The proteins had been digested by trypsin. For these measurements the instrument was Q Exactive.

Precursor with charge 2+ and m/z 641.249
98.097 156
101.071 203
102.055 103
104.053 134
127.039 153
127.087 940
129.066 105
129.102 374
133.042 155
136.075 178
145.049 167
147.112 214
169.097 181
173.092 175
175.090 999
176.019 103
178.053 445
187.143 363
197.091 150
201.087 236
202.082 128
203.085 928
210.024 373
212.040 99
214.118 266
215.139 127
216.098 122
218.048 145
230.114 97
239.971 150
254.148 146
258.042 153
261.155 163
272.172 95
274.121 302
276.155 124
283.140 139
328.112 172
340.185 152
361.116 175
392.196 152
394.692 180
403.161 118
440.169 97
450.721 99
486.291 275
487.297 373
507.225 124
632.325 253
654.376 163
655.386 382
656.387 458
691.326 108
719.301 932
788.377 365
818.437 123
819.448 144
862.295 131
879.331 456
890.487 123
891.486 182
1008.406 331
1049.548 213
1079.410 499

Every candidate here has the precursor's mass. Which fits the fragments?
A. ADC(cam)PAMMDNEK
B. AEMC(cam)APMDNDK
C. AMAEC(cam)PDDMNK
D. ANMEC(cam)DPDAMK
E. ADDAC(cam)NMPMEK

Answer C: AMAEC(cam)PDDMNK.

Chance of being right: 99%
Ion assignments: y1 = 147.112 | y2 = 261.155 | y3 = 392.196 | y4 = 507.225 | y6 = 719.301 | y7 = 879.331 | y7^2+ = 440.169 | y9 = 1079.410 | b2 = 203.085 | b3 = 274.121 | b4 = 403.161 | y1-18 = 129.102 | a2 = 175.090 | int. PDD = 328.112 | int. AEC(cam) = 361.116 | immonium E = 102.055 | immonium M = 104.053 | immonium C(cam) = 133.042